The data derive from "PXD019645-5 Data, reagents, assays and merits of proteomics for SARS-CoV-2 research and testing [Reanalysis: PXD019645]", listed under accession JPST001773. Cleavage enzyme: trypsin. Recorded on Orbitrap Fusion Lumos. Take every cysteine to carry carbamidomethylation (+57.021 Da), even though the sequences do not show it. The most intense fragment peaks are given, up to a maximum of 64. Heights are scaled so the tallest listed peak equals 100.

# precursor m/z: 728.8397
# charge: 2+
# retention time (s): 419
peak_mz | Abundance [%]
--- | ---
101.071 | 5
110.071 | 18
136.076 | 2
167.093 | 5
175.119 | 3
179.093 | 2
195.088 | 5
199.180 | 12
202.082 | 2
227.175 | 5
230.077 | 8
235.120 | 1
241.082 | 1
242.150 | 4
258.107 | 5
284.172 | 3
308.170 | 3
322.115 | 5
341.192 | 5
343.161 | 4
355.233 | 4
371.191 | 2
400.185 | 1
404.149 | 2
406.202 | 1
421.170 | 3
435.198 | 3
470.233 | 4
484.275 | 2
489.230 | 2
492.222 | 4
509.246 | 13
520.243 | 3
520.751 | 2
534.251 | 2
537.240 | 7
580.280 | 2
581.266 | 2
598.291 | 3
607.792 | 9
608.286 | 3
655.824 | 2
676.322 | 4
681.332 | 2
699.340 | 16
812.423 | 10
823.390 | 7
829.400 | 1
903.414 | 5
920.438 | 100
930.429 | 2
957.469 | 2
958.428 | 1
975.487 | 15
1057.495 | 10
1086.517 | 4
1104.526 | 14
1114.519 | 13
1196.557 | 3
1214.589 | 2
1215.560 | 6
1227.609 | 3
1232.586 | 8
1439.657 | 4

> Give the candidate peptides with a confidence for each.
{"NDLGHPFCNNLR": "99%"}

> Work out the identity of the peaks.
175.119  y1
676.322  y5
823.390  y6
920.438  y7
1057.495  y8
1114.519  y9
1227.609  y10
230.077  b2
343.161  b3
400.185  b4
537.240  b5
903.414  y7-NH3
202.082  a2
509.246  a5
167.093  internal GH-CO
195.088  internal GH
235.120  internal HP
308.170  internal LGH
110.071  Imm-H

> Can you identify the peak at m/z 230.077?
m/z 230.077 is due to b2, that is, the first 2 residues (ND), charge 1+.